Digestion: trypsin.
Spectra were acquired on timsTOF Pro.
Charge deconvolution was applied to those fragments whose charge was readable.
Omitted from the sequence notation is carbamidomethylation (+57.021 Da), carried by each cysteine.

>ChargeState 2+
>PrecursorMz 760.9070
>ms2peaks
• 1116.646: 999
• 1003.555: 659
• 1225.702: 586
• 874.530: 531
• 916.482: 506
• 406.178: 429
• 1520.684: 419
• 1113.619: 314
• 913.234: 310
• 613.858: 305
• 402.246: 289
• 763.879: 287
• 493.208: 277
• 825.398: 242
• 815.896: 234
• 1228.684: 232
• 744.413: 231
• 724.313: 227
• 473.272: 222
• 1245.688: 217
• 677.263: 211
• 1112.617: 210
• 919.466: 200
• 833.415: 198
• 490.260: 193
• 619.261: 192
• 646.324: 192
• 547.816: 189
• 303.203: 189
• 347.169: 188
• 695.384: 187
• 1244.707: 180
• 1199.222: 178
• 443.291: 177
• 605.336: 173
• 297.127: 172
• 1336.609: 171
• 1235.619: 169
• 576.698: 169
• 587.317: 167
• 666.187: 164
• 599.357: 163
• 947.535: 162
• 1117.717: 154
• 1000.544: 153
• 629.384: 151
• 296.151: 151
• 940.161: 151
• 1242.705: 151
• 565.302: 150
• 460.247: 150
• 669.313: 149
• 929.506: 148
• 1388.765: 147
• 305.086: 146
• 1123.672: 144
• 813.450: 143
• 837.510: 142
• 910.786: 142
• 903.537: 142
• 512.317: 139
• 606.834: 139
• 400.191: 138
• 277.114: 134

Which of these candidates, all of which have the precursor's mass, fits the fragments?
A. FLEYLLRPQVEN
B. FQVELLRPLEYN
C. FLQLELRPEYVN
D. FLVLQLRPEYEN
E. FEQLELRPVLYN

Answer: E
b and y ions with a match: 1 for A, 3 for B, 1 for C, 1 for D and 10 for E.

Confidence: confident
Assigned peaks: y9 = 1116.65, y8 = 1003.56, b10 = 1225.70, y7 = 874.53, b7 = 916.48, y10-H2O(2+) = 613.86, y6-NH3 = 744.41, b9 = 1112.62, b9-H2O(2+) = 547.82, y10 = 1244.71, y5 = 605.34, b11 = 1388.77, b2 = 277.11